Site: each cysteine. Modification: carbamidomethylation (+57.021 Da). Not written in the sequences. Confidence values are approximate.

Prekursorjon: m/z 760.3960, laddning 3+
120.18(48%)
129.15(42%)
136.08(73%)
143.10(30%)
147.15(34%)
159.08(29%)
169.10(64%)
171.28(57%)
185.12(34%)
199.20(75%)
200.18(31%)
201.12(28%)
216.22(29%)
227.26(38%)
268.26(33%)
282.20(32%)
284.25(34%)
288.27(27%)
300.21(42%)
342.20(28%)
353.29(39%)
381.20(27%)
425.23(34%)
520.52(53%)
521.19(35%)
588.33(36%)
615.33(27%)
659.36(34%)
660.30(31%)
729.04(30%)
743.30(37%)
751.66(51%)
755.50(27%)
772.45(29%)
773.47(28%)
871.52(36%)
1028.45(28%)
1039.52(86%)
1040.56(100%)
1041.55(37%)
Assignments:
y1 +K: 147.15
y3 +YD: 425.23
y4 +Y: 588.33
y5 +A: 659.36
y6 +L: 772.45
y7 +V: 871.52
y9 +PA: 1039.52
y9^2: 520.52
b2 +VV: 199.20
b3 +T: 300.21
b7^2: 342.20
b11: 1028.45
y1-18: 129.15
b3-18: 282.20
b4-18: 353.29
a2: 171.28
Imm-Y: 136.08
Possible identities:
1) VVTAPTNGACGIVPAVLAYYDK 90%
Elemental formula: C103H163N25O31S | Calculated mass: 2278.1668 Da | Mass error: -0.3 ppm | Intensity explained: 47% | Backbone bonds with an ion: 11 of 21 | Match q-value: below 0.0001 | Neutral mass: 2278.166 Da | Stretches of unproven order: A4-N7, G8-G11, I12-V13, P14-A15, Y20-D21

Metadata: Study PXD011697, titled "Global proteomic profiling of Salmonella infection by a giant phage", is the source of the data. The sample analysed here came from Salmonella phage SPN3US. Sample conditions: material: cells; medium: M9CA medium with glucose. The digest was prepared with trypsin. The instrument in this experiment was Orbitrap Fusion Lumos. The fragment scans are low resolution (about ±0.5 m/z).